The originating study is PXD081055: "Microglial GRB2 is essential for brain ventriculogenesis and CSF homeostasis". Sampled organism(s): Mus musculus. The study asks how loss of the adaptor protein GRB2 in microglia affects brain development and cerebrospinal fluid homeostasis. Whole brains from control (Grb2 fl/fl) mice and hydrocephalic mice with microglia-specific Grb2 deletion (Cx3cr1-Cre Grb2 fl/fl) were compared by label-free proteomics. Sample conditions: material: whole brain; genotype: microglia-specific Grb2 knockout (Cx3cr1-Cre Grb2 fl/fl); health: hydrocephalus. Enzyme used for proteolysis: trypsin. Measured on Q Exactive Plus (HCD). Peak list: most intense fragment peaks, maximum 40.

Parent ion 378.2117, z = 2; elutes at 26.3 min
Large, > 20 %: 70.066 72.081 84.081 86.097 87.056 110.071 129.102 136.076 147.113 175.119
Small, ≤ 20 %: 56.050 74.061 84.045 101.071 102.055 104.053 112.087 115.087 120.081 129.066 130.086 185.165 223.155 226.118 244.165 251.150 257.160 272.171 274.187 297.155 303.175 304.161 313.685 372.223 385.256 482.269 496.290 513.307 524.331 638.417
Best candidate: GANPLQR 85%
Modified residues: none
Calculated mass: 754.4086 Da
Precursor error: +0.3 ppm
Intensity explained: 40%
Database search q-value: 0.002
Source protein: Mitochondrial disaggregase (Clpb, Q60649)
Protein positions: 259-265
Protein's organism: Mus musculus
Order taken from the database: G1-A2, P4-L5
Marked peaks: 70.07 = immonium P, 84.05 = immonium Q-NH3, 86.10 = immonium L/I, 87.06 = immonium N, 101.07 = a2+, 112.09 = immonium R-NH3, 129.07 = b2+, 175.12 = y1+, 257.16 = y4++, 303.18 = y2+, 496.29 = y4-NH3+, 513.31 = y4+